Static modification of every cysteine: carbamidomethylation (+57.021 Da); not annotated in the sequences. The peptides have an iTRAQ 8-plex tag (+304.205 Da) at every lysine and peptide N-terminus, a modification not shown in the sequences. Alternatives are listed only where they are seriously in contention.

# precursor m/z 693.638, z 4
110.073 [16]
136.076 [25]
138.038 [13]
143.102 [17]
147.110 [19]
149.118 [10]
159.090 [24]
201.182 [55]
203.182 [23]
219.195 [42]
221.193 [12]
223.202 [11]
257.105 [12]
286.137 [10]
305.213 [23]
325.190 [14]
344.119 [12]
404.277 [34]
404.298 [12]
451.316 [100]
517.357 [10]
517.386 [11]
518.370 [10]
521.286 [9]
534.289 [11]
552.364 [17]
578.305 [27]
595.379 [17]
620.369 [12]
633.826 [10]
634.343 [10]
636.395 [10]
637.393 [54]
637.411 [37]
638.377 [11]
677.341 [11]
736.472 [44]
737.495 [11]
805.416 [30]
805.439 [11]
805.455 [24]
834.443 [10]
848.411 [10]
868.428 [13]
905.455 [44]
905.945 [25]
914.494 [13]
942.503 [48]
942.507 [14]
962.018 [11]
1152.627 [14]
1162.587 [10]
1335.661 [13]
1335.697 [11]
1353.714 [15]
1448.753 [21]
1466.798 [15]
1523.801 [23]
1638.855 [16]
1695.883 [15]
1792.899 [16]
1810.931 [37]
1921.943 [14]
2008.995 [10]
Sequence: GTDLNHPLNSLGN[Deamidated]GNILVWK [0.80]; else GTDLNHPLNSLGNGN[Deamidated]ILVWK [0.10]
From protein: NAD(P)-binding domain-containing protein (Ahy_A04g019770, A0A445DGI7)
Annotated peaks (first sequence):
Imm-H: 110.073
Imm-W: 159.090
intact tag: 305.213
internal PLN: 325.190
internal GN[Deamidated]GN: 344.119
y1: 451.316
b3: 578.305
y2-NH3: 620.369
y2: 637.393
y3: 736.472
b5: 805.439
b15^2+: 905.455
b6: 942.503
b8: 1152.627
b10-H2O: 1335.697
b10: 1353.714
b11-H2O: 1448.753
b11: 1466.798
b12: 1523.801
b13: 1638.855
b14: 1695.883
b15-NH3: 1792.899

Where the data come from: The biological material was derived from Arachis hypogaea. Conditions of this sample: run type: fraction series; material: shell; extract: high-pH reversed-phase peptide fraction; itraq channels: mixed treatment conditions. The proteins were cleaved with trypsin. The mass spectrometer used for acquisition was TripleTOF 5600.